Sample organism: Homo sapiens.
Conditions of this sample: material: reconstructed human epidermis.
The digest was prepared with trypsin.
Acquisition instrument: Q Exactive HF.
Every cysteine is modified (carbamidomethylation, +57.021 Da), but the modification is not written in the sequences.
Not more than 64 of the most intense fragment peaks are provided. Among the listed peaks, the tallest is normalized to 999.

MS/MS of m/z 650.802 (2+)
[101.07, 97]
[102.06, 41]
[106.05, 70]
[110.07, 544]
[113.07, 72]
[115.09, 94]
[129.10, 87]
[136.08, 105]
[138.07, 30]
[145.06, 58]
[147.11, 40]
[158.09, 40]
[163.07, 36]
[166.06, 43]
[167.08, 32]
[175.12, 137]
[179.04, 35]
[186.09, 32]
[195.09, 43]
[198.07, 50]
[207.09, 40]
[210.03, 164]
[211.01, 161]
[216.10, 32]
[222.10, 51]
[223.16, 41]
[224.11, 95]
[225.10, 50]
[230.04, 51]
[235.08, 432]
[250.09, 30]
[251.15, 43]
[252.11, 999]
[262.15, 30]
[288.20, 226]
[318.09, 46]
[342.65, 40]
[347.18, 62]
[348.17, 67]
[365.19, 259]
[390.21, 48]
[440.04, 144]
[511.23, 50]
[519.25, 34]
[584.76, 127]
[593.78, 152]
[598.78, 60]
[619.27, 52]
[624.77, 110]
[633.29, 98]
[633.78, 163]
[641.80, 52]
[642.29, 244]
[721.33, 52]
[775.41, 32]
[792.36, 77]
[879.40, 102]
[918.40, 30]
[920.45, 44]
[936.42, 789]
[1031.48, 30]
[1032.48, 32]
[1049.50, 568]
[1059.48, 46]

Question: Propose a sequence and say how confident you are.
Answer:
1) NHLGSAW[Oxidation]EQSR [90%]

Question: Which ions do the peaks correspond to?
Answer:
ion	m/z
imm. Q	101.07
imm. E	102.06
imm. H	110.07
internal GS	145.06
y1-NH3	158.09
y1	175.12
internal QS	216.10
internal HL-CO	223.16
a2	224.11
b2-NH3	235.08
internal HL	251.15
b2	252.11
y2	262.15
b3-H2O	347.18
b3-NH3	348.17
b3	365.19
y3	390.21
b9-H2O 2+	511.23
y4	519.25
y10 2+	593.78
prec-H2O 2+	641.80
prec-NH3 2+	642.29
y5	721.33
y6	792.36
y7	879.40
y8-H2O	918.40
y8	936.42
y9-H2O	1031.48
y9-NH3	1032.48
y9	1049.50

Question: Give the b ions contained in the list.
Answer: b2 and b3.

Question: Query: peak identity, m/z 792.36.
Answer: At m/z 792.36 the ion is y6, which denotes the last 6 residues (AWEQSR), charge 1+.